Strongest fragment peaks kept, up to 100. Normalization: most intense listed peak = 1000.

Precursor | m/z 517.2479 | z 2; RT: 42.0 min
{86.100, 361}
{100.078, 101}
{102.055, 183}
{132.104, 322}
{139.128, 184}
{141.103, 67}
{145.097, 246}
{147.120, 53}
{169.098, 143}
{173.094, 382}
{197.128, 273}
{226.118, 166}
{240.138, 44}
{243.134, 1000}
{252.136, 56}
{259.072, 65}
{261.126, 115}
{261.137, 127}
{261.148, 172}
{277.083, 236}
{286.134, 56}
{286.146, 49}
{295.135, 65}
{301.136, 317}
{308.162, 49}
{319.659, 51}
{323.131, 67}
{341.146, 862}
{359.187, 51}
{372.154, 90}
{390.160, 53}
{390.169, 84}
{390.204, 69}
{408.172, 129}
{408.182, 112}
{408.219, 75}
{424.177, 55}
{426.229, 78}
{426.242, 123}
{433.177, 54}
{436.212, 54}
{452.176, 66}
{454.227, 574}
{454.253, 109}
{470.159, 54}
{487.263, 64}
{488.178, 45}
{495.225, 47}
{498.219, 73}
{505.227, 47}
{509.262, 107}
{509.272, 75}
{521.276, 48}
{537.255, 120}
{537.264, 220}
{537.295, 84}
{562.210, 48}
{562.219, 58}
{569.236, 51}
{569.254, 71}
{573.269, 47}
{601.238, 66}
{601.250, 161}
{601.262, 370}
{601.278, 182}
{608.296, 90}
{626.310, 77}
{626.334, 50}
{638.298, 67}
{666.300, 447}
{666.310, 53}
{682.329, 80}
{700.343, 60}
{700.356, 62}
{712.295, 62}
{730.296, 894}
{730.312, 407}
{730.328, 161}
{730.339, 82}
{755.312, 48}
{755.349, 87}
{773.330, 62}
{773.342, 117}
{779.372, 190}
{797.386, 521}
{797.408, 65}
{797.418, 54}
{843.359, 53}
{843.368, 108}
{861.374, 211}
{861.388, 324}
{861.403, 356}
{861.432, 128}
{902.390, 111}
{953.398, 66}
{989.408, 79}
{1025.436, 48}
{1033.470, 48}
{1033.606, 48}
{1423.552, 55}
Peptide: ATPAGDIM[+15.9949]EL (very likely)
Formula: C43H72N10O17S
Share of listed intensity explained: 31%
Peak assignments: 243.134 -> y2-H2O, 341.146 -> internal PAGD, 173.094 -> b2, 861.403 -> y8, 132.104 -> y1, 145.097 -> a2, 102.055 -> immonium E, 261.148 -> y2, 226.118 -> internal PAG, 773.342 -> b8, 408.182 -> y3, 902.390 -> b9, 608.296 -> b7-H2O, 755.349 -> b8-H2O, 390.169 -> y3-H2O, 626.310 -> b7, 797.408 -> y8-CH4SO, 700.356 -> y7-CH4SO, 252.136 -> b3-H2O, 433.177 -> internal GDIM[+15.9949], 495.225 -> b6-H2O

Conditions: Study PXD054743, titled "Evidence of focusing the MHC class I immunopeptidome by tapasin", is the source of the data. The specimen is from Homo sapiens. The sample: strain: LCL 721.220; material: B-lymphoblast cell line; genotype: HLA-B*44:05 with tapasin; extract: MHC class I immunoaffinity purified peptides, acid eluted; fraction: 2. Enzyme field: none; sample not digested. Acquisition was done on TripleTOF 5600.